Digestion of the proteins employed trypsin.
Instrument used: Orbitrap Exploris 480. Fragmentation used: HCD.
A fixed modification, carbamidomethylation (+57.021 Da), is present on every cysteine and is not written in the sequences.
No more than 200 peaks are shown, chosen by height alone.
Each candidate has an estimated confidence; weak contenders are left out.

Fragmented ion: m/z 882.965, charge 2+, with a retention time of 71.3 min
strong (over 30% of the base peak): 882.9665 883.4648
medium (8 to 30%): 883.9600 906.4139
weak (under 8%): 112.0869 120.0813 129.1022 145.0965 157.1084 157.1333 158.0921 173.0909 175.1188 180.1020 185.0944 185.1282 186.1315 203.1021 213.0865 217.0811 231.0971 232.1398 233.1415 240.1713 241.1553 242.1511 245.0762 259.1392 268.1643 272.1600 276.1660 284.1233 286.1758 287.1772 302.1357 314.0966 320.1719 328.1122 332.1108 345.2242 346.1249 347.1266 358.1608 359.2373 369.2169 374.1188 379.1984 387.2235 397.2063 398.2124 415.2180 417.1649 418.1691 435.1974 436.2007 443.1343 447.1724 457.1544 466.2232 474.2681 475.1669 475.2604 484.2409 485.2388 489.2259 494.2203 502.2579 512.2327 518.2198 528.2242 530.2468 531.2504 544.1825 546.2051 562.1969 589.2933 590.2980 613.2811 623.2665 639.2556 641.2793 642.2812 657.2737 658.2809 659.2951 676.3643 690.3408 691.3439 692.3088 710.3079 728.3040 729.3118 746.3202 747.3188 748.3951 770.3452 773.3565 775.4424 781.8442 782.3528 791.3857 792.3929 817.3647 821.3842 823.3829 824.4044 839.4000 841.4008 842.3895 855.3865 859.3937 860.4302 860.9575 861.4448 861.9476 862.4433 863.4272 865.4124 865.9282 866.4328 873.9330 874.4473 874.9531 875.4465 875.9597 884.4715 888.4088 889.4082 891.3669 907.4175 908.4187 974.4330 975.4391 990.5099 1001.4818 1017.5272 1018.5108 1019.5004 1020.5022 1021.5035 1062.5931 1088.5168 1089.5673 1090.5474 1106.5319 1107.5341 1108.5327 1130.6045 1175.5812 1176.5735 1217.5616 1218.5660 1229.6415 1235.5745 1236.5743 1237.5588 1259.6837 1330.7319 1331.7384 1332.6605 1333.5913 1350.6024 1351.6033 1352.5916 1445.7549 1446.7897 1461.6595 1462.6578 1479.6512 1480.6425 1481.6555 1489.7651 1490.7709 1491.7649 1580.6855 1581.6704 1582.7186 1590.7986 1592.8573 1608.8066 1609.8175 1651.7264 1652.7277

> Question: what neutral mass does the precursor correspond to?
Neutral mass: 1763.915 Da; formula: (m/z − 1.00728) × 2.

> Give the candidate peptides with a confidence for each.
{"RYDTVINQVGITETR": "99%"}

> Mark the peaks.
883.4648,prec^2+ isotope
882.9665,prec^2+
883.9600,prec^2+ 2nd isotope
874.4473,prec-NH3^2+
276.1660,y2
874.9531,prec-NH3^2+ isotope
435.1974,b3
1330.7319,y12
175.1188,y1
1331.7384,y12 isotope
1489.7651,b13
1490.7709,b13 isotope
1089.5673,b9
1017.5272,y9
436.2007,b3 isotope
157.1084,y1-H2O
990.5099,b8
259.1392,y2-NH3
1590.7986,b14
1609.8175,y14 isotope
1445.7549,y13
1608.8066,y14
1491.7649,b13 2nd isotope
1259.6837,b11
112.0869,imm(R-NH3)
748.3951,b6
489.2259,y4-NH3
1130.6045,y10
158.0921,y1-NH3
676.3643,y6
775.4424,y7
320.1719,b2
Further peaks fit a co-eluting peptide: LATEDESIDTTDEIGR [z=2] - b2 185.1282, y2 232.1398, b3 286.1758, y3 345.2242, b4 415.2180, y4 474.2681, b5 530.2468, y5 589.2933, y6 690.3408, b7 746.3202, y7 791.3857, y8 906.4139, b9 974.4330, y9 1019.5004, y10 1106.5319, y11 1235.5745, y12 1350.6024, y13 1479.6512, y14 1580.6855, y15 1651.7264